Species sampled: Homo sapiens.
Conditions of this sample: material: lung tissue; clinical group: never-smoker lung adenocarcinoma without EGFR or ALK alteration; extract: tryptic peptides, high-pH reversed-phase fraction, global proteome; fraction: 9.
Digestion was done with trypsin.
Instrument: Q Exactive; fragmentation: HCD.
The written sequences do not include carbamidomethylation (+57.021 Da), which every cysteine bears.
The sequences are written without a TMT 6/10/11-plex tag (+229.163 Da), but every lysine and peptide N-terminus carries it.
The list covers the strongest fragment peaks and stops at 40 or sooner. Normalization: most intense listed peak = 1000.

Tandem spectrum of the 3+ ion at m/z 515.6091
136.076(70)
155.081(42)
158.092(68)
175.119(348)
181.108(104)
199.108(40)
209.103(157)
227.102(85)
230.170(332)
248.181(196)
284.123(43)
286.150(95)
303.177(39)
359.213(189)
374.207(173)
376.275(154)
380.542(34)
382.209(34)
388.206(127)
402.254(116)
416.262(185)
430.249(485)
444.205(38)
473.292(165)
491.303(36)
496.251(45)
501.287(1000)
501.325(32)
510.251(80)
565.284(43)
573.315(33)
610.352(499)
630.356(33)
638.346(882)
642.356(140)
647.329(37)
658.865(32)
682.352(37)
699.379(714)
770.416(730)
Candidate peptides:
  EAAHHAGPELQR - 99%
Formula: C63[13C]4H106N21[15N]O20
Calculated mass: 1543.8058 Da
Error: -0.2 ppm
Matched intensity: 87%
Bond coverage: 10 of 11
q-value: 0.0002
Source protein: Sodium bicarbonate cotransporter 3 (SLC4A7, Q9Y6M7)
Residues: 566-577
Observed mass: 1543.805 Da
Residues the ladder does not order: P8-E9
Peak labels: 175.12 -> y1, 303.18 -> y2, 416.26 -> y3, 642.36 -> y5, 699.38 -> y6, 770.42 -> y7, 359.21 -> b1, 430.25 -> b2, 501.29 -> b3, 638.35 -> b4, 388.21 -> b5(2+), 565.28 -> b9(2+), 158.09 -> y1-17, 286.15 -> y2-17, 682.35 -> y6-17, 402.25 -> a2, 473.29 -> a3, 610.35 -> a4, 155.08 -> internal GP, 181.11 -> internal AH-28, 199.11 -> internal PE-28, 209.10 -> internal AH, 227.10 -> internal PE, 284.12 -> internal GPE, 230.17 -> whole tag